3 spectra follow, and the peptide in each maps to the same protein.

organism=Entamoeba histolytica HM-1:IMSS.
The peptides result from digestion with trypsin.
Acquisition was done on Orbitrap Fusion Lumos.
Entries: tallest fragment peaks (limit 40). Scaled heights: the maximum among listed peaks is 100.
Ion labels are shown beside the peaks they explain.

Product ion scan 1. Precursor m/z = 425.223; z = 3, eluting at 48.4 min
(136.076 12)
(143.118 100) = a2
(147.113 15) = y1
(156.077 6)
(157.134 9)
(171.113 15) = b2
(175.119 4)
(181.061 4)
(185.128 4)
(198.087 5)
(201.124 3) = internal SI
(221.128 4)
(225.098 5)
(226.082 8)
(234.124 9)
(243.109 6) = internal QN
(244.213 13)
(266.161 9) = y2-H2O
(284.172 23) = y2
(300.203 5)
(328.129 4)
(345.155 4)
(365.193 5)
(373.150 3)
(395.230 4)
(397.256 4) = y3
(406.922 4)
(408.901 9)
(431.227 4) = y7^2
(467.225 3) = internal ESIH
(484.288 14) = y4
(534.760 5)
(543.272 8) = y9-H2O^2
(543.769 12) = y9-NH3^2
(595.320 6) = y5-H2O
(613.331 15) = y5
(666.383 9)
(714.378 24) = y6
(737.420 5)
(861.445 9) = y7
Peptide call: GLQNFTESIHK
Conf.: confident

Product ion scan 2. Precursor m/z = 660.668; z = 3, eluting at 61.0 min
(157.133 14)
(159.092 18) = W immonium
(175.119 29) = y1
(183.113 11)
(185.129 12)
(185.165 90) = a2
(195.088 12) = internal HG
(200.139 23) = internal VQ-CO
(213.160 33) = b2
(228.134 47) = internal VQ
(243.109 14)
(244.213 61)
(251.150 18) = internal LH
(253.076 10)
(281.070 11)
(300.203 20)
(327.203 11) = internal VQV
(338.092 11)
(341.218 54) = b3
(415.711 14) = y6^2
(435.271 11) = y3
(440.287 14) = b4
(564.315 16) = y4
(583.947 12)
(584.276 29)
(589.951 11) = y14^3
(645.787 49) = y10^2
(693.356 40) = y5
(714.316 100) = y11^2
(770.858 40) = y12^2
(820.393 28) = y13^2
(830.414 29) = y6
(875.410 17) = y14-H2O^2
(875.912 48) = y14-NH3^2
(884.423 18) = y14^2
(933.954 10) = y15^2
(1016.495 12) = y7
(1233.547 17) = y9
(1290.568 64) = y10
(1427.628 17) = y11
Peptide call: IVQVLHGGC[Carbamidomethyl]WHEEFLR
Conf.: confident

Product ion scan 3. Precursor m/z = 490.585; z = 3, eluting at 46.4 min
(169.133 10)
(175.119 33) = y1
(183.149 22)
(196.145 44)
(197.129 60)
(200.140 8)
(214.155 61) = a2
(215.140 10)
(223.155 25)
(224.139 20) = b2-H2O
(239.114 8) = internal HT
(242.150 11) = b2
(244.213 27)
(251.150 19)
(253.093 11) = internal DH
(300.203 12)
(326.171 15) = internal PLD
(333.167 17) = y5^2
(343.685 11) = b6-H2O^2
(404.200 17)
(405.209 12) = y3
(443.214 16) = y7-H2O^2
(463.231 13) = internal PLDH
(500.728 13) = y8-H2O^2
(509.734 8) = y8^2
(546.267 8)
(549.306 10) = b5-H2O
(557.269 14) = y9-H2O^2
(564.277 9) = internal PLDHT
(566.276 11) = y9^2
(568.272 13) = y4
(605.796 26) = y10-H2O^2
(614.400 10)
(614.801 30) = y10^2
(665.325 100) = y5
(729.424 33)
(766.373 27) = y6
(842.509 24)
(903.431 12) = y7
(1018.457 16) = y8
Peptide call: QLPLDHTPYTER
Conf.: confident

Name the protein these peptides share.
AP-2 complex subunit alpha (EHI_153240, A0A8U0WPD3).

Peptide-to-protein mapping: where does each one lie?
GLQNFTESIHK (10-20), IVQVLHGGCWHEEFLR (471-486), QLPLDHTPYTER (656-667).

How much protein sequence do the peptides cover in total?
Coverage: 39 of 908 residues, 4%.